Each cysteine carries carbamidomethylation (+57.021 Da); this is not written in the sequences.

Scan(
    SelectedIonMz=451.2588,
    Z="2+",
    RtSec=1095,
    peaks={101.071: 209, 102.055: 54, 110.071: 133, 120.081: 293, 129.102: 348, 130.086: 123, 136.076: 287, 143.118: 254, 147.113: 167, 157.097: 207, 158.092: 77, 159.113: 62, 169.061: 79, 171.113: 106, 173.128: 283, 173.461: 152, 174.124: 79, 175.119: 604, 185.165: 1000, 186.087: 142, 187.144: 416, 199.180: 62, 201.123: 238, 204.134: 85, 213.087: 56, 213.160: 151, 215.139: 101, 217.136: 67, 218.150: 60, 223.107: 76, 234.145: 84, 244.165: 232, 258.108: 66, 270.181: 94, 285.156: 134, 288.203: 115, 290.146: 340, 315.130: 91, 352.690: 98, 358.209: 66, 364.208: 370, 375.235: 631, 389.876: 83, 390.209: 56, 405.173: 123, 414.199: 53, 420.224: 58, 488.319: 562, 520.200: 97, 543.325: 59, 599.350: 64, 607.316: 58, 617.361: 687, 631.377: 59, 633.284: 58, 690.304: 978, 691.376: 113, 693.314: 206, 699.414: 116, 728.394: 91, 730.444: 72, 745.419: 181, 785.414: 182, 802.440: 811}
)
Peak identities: {"y1 +R": 175.12, "y2 +L": 288.20, "y3 +S": 375.24, "y4 +I": 488.32, "y5 +E": 617.36, "y6 +Q": 745.42, "y7 +G": 802.44, "b2 +VG": 157.10, "b3 +Q": 285.16, "b4 +E": 414.20, "y1-NH3": 158.09, "y3-NH3": 358.21, "y5-H2O": 599.35, "y6-NH3": 728.39, "y6-H2O(2+)": 364.21, "y7-NH3": 785.41, "a2": 129.10, "GQE internal": 315.13, "imm(Q)": 101.07, "imm(E)": 102.06}
Sequence: VGQEISLR (99%)
Modified residues: none
Precursor error: +0.2 ppm
Explained intensity: 42%
Bond coverage: 7 of 7
Order not fixed by the main ion series: none
Probably mixed in: VIGIDDDR, 2+, precursor 451.73. Ions: b2 213.16, b3 270.18, y2 290.15, y3 405.17, y4 520.20, y5 633.28, y6 690.30

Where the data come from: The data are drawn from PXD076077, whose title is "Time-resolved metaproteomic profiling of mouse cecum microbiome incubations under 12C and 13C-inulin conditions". Mouse cecal microbial communities were incubated anaerobically in diluted medium with inulin, either unlabeled or uniformly 13C-labeled, to trace substrate assimilation into proteins by proteomic stable isotope probing. Samples were taken over a 24-hour time course (0–24 h) with biological replicates and analysed by label-free metaproteomics. Peptides were generated by digestion with trypsin. Spectra were acquired by HCD fragmentation; the instrument was Orbitrap Fusion.